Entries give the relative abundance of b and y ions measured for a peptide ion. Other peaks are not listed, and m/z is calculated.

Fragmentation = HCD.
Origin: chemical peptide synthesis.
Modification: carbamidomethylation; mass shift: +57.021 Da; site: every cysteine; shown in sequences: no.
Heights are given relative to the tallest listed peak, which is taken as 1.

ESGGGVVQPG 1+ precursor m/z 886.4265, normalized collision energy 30
173.0921;0.56 <y2>,
217.0819;0.01 <b2>,
274.1034;0.01 <b3>,
301.1506;0.20 <y3>,
331.1248;0.04 <b4>,
388.1463;0.25 <b5>,
400.2191;0.03 <y4>,
487.2147;1.00 <b6>,
586.2831;0.53 <b7>,
714.3417;0.37 <b8>

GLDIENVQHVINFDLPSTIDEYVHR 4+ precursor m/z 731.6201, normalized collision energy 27
171.1128;0.38 <b2>,
175.1190;0.06 <y1>,
286.1397;0.48 <b3>,
312.1779;0.07 <y2>,
352.1797;0.01 <y5++>,
399.2238;0.07 <b4>,
409.6932;0.02 <y6++>,
411.2463;0.05 <y3>,
466.2352;0.03 <y7++>,
503.7513;0.03 <b9++>,
516.7591;0.04 <y8++>,
528.2664;0.03 <b5>,
553.2855;0.03 <b10++>,
560.2751;0.02 <y9++>,
574.3096;0.06 <y4>,
608.8015;1.00 <y10++>,
665.3435;0.18 <y11++>,
666.8489;0.03 <b12++>,
685.6813;0.05 <y17+++>,
703.3522;0.08 <y5>,
722.8570;0.08 <y12++>,
728.3675;0.02 <y18+++>,
741.3777;0.02 <b7>,
761.3903;0.04 <y19+++>,
796.3912;0.06 <y13++>,
797.8966;0.02 <b14++>,
799.4046;0.12 <y20+++>,
818.3792;0.21 <y6>,
842.4188;0.25 <y21+++>,
853.4127;0.14 <y14++>,
880.1135;0.10 <y22+++>,
909.9547;0.06 <y15++>,
918.4558;0.25 <y23+++>,
931.4632;0.08 <y7>,
959.4889;0.03 <y16++>,
1006.4952;0.01 <b9>,
1028.0183;0.04 <y17++>,
1032.5109;0.05 <y8>,
1092.0476;0.02 <y18++>,
1105.5636;0.04 <b10>,
1119.5430;0.08 <y9>,
1198.6033;0.03 <y20++>,
1216.5957;0.39 <y10>,
1329.6797;0.02 <y11>,
1444.7067;0.02 <y12>

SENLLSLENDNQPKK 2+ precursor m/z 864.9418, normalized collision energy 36
147.1128;0.03 <y1>,
217.0819;0.56 <b2>,
275.2078;0.10 <y2>,
331.1248;1.00 <b3>,
372.2605;0.53 <y3>,
444.2089;0.34 <b4>,
500.3191;0.03 <y4>,
557.2930;0.04 <b5>,
614.3621;0.25 <y5>,
729.3890;0.08 <y6>,
843.4319;0.21 <y7>,
972.4745;0.29 <y8>,
1085.5586;0.19 <y9>,
1172.5906;0.64 <y10>,
1285.6747;0.29 <y11>,
1398.7587;0.02 <y12>

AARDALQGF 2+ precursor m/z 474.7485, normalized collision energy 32
143.0815;0.01 <b2>,
166.0863;1.00 <y1>,
223.1077;0.65 <y2>,
243.1270;0.02 <b5++>,
299.1826;0.06 <b3>,
299.6690;0.04 <b6++>,
351.1663;0.04 <y3>,
363.6983;0.01 <b7++>,
392.2090;0.02 <b8++>,
414.2096;0.11 <b4>,
485.2467;0.41 <b5>,
598.3307;0.95 <b6>,
726.3893;0.82 <b7>,
783.4108;0.33 <b8>,
806.4155;0.02 <y7>